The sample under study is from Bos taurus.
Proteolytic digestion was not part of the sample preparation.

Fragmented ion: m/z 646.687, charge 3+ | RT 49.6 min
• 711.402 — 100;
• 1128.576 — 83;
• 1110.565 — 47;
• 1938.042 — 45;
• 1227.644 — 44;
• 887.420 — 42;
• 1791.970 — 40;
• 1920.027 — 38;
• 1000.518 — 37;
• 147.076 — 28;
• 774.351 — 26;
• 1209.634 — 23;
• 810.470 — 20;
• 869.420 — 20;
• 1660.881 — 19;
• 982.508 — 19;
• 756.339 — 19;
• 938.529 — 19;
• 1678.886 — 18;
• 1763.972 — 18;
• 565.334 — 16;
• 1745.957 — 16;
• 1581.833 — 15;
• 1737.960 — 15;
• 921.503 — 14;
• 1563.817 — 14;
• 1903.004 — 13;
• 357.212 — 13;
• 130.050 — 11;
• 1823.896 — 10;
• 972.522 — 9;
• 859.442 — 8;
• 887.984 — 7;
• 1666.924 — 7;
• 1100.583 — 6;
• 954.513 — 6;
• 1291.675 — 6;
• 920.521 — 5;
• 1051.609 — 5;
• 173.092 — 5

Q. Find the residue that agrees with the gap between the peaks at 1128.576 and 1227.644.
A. The interval measures 99.068 and matches valine (V), residue mass 99.068.

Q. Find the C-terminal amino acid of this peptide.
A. That is glutamine (Q).

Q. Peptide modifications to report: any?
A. No reportable modification.

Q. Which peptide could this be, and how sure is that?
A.
1) EAADHLHLIQVPKEPIQ, 0.99

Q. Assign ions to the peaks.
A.
711.402,y6
1128.576,b10
1110.565,b10-H2O
1938.042,precursor
1227.644,b11
1791.970,b16
1000.518,b9
147.076,y1
774.351,b7
1209.634,b11-H2O
810.470,y7
869.420,b8-H2O
1660.881,b15-H2O
982.508,b9-H2O
756.339,b7-H2O
938.529,y8
1678.886,b15
1763.972,a16
565.334,internal-PKEPI
1581.833,b14
1737.960,y15
921.503,y8-NH3
1563.817,b14-H2O
357.212,y3
130.050,y1-NH3
972.522,a9
1666.924,y14
1100.583,a10
920.521,y8-H2O
1051.609,y9
173.092,a2

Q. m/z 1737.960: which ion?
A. The ion y15 accounts for m/z 1737.960: the last 15 residues (ADHLHLIQVPKEPIQ), charge 1+.

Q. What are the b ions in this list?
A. b7, b9, b10, b11, b14, b15 and b16.